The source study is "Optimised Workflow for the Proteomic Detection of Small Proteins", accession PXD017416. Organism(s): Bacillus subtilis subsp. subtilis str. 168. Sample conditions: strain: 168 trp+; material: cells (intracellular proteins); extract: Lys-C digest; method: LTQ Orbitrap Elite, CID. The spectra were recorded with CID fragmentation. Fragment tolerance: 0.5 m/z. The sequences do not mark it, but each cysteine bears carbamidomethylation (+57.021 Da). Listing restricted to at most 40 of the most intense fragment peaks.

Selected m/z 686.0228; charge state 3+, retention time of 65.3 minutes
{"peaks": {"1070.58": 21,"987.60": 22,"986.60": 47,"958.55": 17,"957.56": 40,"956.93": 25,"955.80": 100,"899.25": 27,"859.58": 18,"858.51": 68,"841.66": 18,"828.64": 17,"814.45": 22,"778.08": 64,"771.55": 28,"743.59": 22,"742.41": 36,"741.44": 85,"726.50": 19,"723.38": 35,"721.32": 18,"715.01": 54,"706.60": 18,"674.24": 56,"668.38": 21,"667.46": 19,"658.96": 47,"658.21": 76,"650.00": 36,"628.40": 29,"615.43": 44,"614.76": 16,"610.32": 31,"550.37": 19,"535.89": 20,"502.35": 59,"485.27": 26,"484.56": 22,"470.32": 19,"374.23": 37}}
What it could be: {"EGAEQIISEIQN[+0.9840]QLQNLK": "favoured, 80%", "EGAEQIISEIQNQ[+0.9840]LQNLK": "outside chance, 15%"}
Positional isomers that this scan does not fully resolve.
Organism: Bacillus subtilis
Fragment assignments (best match): b17^2 955.80, b7 741.44, y11^2 658.21, y7 858.51, b14^2 778.08, y4 502.35, y12^2 715.01, y8 986.60, y5 615.43, b9 957.56, y3 374.23, b7 isotope 742.41, b7-H2O 723.38, b6-H2O 610.32, b6 628.40, y13^2 771.55, b16^2 899.25, y8 isotope 987.60, b10 1070.58, b10^2 535.89, b9-H2O^2 470.32, y9^2 550.37, y6-NH3 726.50, b13^2 721.32, y7 isotope 859.58, b9 isotope 958.55, y10^2 614.76